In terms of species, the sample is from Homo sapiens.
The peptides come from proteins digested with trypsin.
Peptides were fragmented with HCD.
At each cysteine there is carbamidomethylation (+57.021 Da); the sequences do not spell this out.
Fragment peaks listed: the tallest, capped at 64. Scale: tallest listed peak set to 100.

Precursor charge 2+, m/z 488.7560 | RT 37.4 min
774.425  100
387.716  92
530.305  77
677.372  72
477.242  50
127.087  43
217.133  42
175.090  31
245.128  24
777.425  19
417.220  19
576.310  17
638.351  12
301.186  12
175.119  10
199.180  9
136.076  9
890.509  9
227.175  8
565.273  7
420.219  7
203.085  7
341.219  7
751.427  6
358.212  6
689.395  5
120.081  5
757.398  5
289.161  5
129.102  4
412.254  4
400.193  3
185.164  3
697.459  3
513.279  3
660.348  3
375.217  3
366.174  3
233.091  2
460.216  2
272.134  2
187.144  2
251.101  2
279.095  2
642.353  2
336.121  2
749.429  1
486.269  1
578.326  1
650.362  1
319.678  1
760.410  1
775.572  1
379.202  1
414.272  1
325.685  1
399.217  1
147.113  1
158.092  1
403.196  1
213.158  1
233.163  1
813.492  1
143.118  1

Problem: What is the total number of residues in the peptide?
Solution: 8 residues.

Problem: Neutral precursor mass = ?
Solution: The expression (m/z − 1.00728) × 2 evaluates to 975.497 Da.

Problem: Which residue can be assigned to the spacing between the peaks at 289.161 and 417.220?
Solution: The gap is 128.059, which matches glutamine (Q), residue mass 128.059.

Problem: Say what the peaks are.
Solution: y1 +R 175.119; y2 +N 289.161; y3 +Q 417.220; y4 +L 530.305; y5 +F 677.372; y6 +P 774.425; y6^2+ 387.716; b2 +AM 203.085; y1-NH3 158.092; y2-NH3 272.134; y3-NH3 400.193; y4-NH3 513.279; y5-NH3 660.348; y6-NH3 757.398; y6-NH3^2+ 379.202; a2 175.090; internal-PF-CO 217.133; internal-PF 245.128; internal-PFL 358.212; internal-PFLQ 486.269; Imm-F 120.081

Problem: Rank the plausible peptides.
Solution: AMPFLQNR - 99%

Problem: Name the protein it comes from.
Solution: Little elongation complex subunit 1 (ICE1, Q9Y2F5), residues 822 to 829.

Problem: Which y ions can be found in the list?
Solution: y1, y2, y3, y4, y5 and y6.

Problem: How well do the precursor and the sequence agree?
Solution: The mass error is +1.5 ppm, as the calculated m/z is 488.7553.

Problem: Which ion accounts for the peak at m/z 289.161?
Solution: At m/z 289.161: y2, corresponding to the last 2 residues (NR), charge 1+.